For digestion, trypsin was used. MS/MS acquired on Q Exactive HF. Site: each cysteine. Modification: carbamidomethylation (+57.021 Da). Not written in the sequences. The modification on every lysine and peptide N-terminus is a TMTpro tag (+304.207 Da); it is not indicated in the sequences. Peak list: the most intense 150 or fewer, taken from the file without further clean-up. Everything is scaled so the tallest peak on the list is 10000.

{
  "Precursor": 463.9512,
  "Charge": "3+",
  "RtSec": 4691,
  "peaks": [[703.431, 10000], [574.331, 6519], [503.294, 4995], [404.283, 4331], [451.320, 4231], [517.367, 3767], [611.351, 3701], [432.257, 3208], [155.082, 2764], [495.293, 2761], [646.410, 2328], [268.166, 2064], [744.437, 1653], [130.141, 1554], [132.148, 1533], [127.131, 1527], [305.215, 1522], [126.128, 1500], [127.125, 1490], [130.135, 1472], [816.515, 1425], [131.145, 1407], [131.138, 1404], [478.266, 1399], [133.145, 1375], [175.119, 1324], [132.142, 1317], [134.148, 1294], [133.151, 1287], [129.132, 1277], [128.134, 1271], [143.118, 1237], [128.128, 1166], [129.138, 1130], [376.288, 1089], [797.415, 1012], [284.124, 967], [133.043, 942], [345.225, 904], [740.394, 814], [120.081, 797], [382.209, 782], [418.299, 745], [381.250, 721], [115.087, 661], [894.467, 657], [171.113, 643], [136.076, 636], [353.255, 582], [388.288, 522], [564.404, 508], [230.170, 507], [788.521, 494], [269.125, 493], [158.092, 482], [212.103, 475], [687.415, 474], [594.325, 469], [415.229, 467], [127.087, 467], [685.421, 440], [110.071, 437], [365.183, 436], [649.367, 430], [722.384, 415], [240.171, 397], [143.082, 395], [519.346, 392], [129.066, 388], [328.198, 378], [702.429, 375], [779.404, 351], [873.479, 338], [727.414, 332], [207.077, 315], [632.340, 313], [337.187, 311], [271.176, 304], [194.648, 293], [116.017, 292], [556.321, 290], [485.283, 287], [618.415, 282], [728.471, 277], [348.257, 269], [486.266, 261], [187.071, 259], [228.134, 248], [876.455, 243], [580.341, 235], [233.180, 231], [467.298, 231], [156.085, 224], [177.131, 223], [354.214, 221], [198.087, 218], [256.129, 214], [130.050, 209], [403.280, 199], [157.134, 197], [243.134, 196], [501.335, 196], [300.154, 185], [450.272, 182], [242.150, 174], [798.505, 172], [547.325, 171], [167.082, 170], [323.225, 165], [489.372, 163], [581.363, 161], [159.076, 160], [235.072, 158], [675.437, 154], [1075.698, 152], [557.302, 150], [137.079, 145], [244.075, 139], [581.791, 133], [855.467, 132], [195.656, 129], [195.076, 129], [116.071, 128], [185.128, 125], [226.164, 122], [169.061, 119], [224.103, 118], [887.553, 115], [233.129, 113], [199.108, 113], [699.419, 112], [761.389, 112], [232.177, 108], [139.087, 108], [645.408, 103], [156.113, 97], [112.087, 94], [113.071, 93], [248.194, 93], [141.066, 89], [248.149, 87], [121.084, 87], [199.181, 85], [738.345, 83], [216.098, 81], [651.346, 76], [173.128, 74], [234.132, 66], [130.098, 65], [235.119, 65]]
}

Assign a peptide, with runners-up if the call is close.
* VLEGLAASGLR | near certain

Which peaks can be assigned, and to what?
immonium R-NH3 (112.087), int AA-CO (115.087), reporter (126.128), reporter (127.125), reporter (127.131), reporter (128.128), reporter (128.134), reporter (129.132), reporter (129.138), reporter (130.135), reporter (130.141), reporter (131.138), reporter (131.145), reporter (132.142), reporter (132.148), reporter (133.145), reporter (133.151), reporter (134.148), int AS-H2O (141.066), int AA (143.082), int GL-CO (143.118), int LA-CO (157.134), y1-NH3 (158.092), int AS (159.076), int EG-H2O (169.061), int GL (171.113), y1 (175.119), int LA (185.128), int EG (187.071), int ASG-H2O (198.087), int ASG (216.098), int GLA (242.150), int LE (243.134), y2-NH3 (271.176), int LEG (300.154), cleaved tag (305.215), y3-NH3 (328.198), y3 (345.225), a1 (376.288), b1 (404.283), y4-NH3 (415.229), y4 (432.257), y5-H2O (485.283), y5-NH3 (486.266), a2 (489.372), y5 (503.294), b2 (517.367), y6-H2O (556.321), y6-NH3 (557.302), y6 (574.331), a3 (618.415), b3 (646.410), a4 (675.437), b4-H2O (685.421), y7 (687.415), b4 (703.431), y8-NH3 (727.414), y8 (744.437), a5 (788.521), b5-H2O (798.505), b5 (816.515), y9-H2O (855.467), y9 (873.479), b6 (887.553)

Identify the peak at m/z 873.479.
m/z 873.479 is labelled y9, which refers to the last 9 residues (EGLAASGLR), charge 1+.

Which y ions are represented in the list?
y1, y3, y4, y5, y6, y7, y8 and y9.

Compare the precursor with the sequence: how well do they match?
Referenced to the computed m/z of 463.9510, the error is +0.4 ppm.